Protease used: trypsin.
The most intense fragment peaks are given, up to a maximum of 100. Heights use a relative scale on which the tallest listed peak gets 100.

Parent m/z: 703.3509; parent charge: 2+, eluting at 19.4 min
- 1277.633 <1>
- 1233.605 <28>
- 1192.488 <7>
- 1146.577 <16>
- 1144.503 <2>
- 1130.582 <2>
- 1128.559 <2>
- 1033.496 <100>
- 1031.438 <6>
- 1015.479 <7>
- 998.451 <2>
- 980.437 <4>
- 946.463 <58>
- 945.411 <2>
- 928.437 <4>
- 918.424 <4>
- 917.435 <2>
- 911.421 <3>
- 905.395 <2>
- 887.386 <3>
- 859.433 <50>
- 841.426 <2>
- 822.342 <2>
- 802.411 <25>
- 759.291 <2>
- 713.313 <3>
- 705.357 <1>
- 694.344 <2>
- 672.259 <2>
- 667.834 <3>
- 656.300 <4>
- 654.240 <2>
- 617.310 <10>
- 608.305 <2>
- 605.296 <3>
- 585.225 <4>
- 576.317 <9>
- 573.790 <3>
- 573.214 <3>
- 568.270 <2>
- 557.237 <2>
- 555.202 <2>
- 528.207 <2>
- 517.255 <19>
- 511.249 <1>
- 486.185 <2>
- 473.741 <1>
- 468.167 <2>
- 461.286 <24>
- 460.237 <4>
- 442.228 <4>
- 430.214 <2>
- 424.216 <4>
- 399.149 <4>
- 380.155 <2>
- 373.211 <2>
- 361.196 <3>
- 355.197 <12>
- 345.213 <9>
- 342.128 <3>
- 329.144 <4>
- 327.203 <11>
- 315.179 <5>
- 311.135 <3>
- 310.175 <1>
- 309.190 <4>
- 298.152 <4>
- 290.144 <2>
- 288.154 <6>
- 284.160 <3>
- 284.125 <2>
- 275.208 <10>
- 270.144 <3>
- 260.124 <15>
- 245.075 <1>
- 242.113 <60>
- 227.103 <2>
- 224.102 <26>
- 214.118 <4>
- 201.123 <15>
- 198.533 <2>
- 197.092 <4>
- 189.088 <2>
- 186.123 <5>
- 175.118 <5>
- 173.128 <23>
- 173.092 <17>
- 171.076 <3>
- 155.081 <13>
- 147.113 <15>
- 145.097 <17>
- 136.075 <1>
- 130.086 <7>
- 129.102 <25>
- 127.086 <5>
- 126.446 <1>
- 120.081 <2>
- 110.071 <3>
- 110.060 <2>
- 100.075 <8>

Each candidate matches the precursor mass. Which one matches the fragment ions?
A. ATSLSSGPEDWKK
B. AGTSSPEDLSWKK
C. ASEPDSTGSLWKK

Select A (ATSLSSGPEDWKK). Matches among the b and y ions: 22 for A, 6 for B and 5 for C.

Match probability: 99%
Fragment assignments:
- y1, 147.11
- y2, 275.21
- y3, 461.29
- y4, 576.32
- y5, 705.36
- y6, 802.41
- y7, 859.43
- y7++, 430.21
- y8, 946.46
- y8++, 473.74
- y9, 1033.50
- y9++, 517.26
- y10, 1146.58
- y10++, 573.79
- y11, 1233.61
- y11++, 617.31
- y12++, 667.83
- b2, 173.09
- b3, 260.12
- b4, 373.21
- b5, 460.24
- b10, 945.41
- y1-H2O, 129.10
- y1-NH3, 130.09
- y7-H2O, 841.43
- y9-H2O, 1015.48
- y10-H2O, 1128.56
- y11-H2O++, 608.31
- b2-H2O, 155.08
- b3-H2O, 242.11
- b4-H2O, 355.20
- b5-H2O, 442.23
- a2, 145.10
- a4, 345.21
- parent-H2O++, 694.34
- internal-TS-H2O, 171.08
- internal-SL-CO, 173.13
- internal-TS, 189.09
- internal-SL, 201.12
- internal-PE, 227.10
- internal-ED, 245.08
- internal-SLS-H2O, 270.14
- internal-GPE, 284.13
- internal-SLS, 288.15
- internal-WK, 315.18
- internal-SSGP, 329.14
- internal-PED, 342.13
- internal-GPED, 399.15
- internal-PEDW, 528.21
- internal-PEDWK, 656.30